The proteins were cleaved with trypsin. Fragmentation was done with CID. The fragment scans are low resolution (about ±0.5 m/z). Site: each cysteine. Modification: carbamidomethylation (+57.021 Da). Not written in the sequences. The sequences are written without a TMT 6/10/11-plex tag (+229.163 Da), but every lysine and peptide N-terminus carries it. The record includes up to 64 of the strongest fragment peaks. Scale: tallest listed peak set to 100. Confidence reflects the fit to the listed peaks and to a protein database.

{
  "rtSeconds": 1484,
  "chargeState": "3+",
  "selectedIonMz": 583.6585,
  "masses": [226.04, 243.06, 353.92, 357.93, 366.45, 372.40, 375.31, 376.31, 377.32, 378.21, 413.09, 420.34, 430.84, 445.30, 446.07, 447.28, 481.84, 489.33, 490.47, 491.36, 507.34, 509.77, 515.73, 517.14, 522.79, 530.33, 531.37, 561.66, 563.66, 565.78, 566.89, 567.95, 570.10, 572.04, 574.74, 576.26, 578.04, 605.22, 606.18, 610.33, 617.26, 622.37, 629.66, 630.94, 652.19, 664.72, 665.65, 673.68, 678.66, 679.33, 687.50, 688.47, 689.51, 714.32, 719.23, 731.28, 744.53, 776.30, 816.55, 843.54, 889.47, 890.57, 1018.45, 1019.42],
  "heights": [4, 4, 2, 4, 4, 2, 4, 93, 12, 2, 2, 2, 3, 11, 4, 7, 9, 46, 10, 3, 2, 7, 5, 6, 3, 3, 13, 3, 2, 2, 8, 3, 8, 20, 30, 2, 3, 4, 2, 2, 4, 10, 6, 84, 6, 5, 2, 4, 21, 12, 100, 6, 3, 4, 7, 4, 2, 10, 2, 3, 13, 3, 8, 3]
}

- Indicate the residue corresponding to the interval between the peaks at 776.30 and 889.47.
  The distance between the peaks is 113.17, which fits the residue mass of leucine or isoleucine (L/I), 113.08.

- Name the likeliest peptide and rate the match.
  {"SECIGLENQIK": "99%"}

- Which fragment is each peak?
  376.31 (y(1)), 377.32 (y(1)+i), 430.84 (y(5)^2), 445.30 (b(6)^2), 489.33 (y(2)), 490.47 (y(2)+i), 509.77 (b(7)^2), 515.73 (y(7)^2), 630.94 (b(9)^2), 687.50 (b(10)^2), 719.23 (b(4)), 776.30 (b(5)), 889.47 (b(6)), 890.57 (b(6)+i), 1018.45 (b(7)), 1019.42 (b(7)+i)

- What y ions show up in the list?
  y1, y2, y5 and y7.